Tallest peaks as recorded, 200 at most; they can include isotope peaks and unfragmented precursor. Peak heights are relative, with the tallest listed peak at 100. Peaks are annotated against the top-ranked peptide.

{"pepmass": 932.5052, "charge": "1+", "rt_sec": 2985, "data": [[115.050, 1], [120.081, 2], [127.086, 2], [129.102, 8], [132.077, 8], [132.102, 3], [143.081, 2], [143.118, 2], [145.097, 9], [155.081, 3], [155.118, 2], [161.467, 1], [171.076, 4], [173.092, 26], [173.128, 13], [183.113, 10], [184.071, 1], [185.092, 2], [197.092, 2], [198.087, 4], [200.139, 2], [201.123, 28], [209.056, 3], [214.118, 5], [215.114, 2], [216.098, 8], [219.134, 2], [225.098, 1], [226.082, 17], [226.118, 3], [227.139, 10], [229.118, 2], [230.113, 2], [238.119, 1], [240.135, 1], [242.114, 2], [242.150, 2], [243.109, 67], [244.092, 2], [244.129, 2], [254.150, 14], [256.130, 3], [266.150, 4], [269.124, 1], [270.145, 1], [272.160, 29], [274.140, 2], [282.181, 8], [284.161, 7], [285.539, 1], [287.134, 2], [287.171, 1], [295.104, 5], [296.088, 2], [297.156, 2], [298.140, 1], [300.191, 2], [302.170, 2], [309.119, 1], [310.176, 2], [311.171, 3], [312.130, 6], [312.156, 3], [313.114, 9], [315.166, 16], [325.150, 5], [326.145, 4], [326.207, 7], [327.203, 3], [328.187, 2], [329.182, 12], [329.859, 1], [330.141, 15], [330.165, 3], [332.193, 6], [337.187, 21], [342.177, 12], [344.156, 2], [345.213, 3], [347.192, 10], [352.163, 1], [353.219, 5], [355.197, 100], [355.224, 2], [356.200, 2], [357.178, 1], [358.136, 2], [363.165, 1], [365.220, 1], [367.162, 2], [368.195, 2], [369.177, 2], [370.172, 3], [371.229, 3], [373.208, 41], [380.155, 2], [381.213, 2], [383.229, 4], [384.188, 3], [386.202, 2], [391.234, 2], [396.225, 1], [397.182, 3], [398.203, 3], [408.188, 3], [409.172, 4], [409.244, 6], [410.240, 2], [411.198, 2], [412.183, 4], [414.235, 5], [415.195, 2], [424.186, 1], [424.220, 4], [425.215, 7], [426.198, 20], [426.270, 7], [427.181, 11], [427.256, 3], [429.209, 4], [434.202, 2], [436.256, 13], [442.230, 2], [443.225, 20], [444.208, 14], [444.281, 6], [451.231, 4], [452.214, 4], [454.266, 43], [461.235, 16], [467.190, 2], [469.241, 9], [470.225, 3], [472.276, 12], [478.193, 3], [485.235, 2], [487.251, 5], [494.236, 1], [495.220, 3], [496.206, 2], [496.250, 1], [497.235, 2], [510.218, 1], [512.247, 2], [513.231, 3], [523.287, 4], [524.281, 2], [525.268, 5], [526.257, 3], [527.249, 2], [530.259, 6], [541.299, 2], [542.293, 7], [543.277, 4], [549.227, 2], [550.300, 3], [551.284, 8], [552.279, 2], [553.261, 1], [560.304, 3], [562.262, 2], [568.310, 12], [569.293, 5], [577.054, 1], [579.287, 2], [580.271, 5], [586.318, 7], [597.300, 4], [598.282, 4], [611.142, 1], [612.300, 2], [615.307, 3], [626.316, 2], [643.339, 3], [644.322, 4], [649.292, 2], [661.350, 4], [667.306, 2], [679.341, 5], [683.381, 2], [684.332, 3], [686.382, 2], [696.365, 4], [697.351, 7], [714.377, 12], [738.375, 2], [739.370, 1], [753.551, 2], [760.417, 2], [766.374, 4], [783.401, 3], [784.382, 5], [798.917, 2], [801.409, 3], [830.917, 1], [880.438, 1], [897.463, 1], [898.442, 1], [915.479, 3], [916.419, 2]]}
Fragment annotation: 132.102 (y1), 219.134 (y2), 347.192 (y3), 461.235 (y4), 560.304 (y5), 661.350 (y6), 760.417 (y7), 173.092 (b2), 272.160 (b3), 373.208 (b4), 472.276 (b5), 586.318 (b6), 714.377 (b7), 801.409 (b8), 201.123 (y2-H2O), 329.182 (y3-H2O), 443.225 (y4-H2O), 444.208 (y4-NH3), 542.293 (y5-H2O), 543.277 (y5-NH3), 643.339 (y6-H2O), 644.322 (y6-NH3), 355.197 (b4-H2O), 454.266 (b5-H2O), 568.310 (b6-H2O), 569.293 (b6-NH3), 696.365 (b7-H2O), 697.351 (b7-NH3), 783.401 (b8-H2O), 784.382 (b8-NH3), 145.097 (a2), 345.213 (a4), 444.281 (a5), 686.382 (a7), 915.479 (p-NH3), 198.087 (int(QS-H2O)), 214.118 (int(VN)), 215.114 (int(NQ-CO)), 216.098 (int(QS)), 243.109 (int(NQ)), 282.181 (int(VTV-H2O)), 297.156 (int(TVN-H2O)), 300.191 (int(VTV)), 312.130 (int(NQS-H2O)), 315.166 (int(TVN)), 330.141 (int(NQS)), 342.177 (int(VNQ)), 371.229 (int(AVTV)), 414.235 (int(VTVN)), 429.209 (int(VNQS)), 356.200 (b4-H2O iso1)
Peptide call: TAVTVNQSL (confidence 0.99)
Elemental formula: C39H69N11O15 | Monoisotopic mass: 931.4975 Da | Error: +0.5 ppm | Explained intensity: 54% | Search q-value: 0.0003 | Taxon: Homo sapiens

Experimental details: Species sampled: Homo sapiens. Conditions of this sample: extract: HLA-I bound peptides (immunoprecipitation). No protease was added before measurement. Instrument: Orbitrap Fusion Lumos; fragmentation: HCD.